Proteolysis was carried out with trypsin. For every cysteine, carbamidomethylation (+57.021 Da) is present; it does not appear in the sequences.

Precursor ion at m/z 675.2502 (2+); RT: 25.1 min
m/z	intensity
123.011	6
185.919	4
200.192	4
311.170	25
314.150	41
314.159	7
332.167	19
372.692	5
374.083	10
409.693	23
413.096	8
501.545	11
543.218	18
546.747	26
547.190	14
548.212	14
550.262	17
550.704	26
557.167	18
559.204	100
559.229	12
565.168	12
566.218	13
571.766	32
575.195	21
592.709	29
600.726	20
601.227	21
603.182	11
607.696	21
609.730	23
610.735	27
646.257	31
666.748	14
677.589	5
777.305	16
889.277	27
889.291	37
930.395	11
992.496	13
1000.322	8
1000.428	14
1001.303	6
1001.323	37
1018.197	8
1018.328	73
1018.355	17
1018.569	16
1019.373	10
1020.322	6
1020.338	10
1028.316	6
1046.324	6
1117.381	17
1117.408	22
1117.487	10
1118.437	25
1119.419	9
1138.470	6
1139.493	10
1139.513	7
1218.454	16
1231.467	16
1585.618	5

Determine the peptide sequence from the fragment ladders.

Precursor at m/z 675.2502 and 2+, hence neutral mass 1348.486 Da.

Take water plus a proton (19.018) as the start and read the y series from the C-terminus:
y? 547.190: +528.172 = residues not identified by this step
y? 646.257: +99.067 = V
y? 889.291: +243.034 = Y(+79.97)
y? 1018.328: +129.037 = E
y? 1117.408: +99.080 = V
y? 1218.454: +101.046 = T
Delta (MH+ - last y): 131.04 = M

The b series is read from the N-terminus and starts from a proton (1.007):
b? 332.167: +331.160 = residues not identified by this step
b? 1046.324: +714.157 = residues not identified by this step
End of the b ladder to MH+ - H2O: 285.16 = maybe E + R, or V + W; order not shown

Between the cleavages of b 1046.324 and y 547.190, by the precursor mass: 243.01 = Y(+79.97)

From these steps alone: MTVEY[+79.9663]VY[+79.9663]{285.16}.

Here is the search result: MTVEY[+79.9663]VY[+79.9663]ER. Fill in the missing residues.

ER accounts for the 285.16 gap (calc. 285.144).
Calculated mass 1348.481 Da; observed 1348.486 Da.

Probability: 0.99
Labelled peaks: b3-H2O = 314.150, b3 = 332.167, y3 = 547.190, y7^2+ = 559.204, y8-H2O^2+ = 600.726, y8-H2O^2+ M+1 = 601.227, y8^2+ = 609.730, y4 = 646.257, y5 = 889.291, y6-H2O = 1000.322, y6-NH3 = 1001.303, y6 = 1018.328, b7-H2O = 1028.316, b7 = 1046.324, y7 = 1117.408, y8 = 1218.454